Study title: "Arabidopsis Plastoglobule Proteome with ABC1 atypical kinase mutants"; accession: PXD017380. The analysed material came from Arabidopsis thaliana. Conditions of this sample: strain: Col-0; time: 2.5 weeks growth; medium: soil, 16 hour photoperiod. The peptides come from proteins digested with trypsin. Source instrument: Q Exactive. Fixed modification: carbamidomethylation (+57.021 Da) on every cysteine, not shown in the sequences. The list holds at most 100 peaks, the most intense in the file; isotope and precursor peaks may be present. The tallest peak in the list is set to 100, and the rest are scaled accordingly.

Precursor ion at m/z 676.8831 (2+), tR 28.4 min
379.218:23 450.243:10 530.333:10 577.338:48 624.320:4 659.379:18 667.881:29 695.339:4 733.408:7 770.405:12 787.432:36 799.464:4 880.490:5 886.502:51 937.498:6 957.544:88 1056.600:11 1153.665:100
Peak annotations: 450.24 b5-NH3 | 530.33 y5 | 577.34 y11(2+) | 659.38 y6 | 667.88 precursor-H2O(2+) | 770.41 y7-NH3 | 787.43 y7 | 886.50 y8 | 937.50 b9 | 957.54 y9 | 1056.60 y10 | 1153.67 y11
Assignment: QAPVAVQENGLVK
Match probability: 99%
Modified residues: none; Theoretical neutral mass: 1351.7460 Da; Precursor mass error: +4.2 ppm; Share of listed intensity explained: 90%; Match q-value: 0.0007; Neutral mass: 1351.752 Da; Residues whose order the peaks leave open: Q1-A2, G10-K13